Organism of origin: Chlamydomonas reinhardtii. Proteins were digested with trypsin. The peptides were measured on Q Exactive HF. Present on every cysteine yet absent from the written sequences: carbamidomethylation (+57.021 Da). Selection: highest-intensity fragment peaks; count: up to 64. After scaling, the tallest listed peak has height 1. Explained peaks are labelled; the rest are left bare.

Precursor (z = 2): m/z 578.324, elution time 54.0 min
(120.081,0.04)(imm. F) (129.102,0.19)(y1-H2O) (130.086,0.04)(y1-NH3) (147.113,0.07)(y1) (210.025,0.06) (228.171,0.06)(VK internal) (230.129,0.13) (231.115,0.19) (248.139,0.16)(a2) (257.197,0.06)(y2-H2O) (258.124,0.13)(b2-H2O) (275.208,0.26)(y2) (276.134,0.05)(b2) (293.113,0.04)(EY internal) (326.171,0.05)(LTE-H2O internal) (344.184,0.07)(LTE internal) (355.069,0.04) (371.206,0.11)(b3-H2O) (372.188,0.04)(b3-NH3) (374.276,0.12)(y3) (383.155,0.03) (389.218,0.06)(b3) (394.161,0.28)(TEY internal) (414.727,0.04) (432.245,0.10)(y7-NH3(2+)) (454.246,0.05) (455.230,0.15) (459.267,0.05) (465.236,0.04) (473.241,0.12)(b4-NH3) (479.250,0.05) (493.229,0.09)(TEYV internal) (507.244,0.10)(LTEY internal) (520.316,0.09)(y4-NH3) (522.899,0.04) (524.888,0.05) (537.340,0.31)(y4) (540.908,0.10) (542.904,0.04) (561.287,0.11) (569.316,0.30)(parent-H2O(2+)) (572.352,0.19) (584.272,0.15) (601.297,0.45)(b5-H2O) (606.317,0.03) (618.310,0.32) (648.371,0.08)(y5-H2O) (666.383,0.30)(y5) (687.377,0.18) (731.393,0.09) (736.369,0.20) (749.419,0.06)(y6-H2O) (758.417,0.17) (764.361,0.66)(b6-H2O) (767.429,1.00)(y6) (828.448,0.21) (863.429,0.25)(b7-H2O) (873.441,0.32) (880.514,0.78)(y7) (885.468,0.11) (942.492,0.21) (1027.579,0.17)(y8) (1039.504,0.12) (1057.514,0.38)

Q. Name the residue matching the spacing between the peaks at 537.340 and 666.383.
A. Difference 129.043, in line with glutamate (E) (residue mass 129.043).

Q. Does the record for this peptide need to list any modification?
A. No reportable modification.

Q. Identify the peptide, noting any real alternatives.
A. QFLTEYVKK, very high, 99%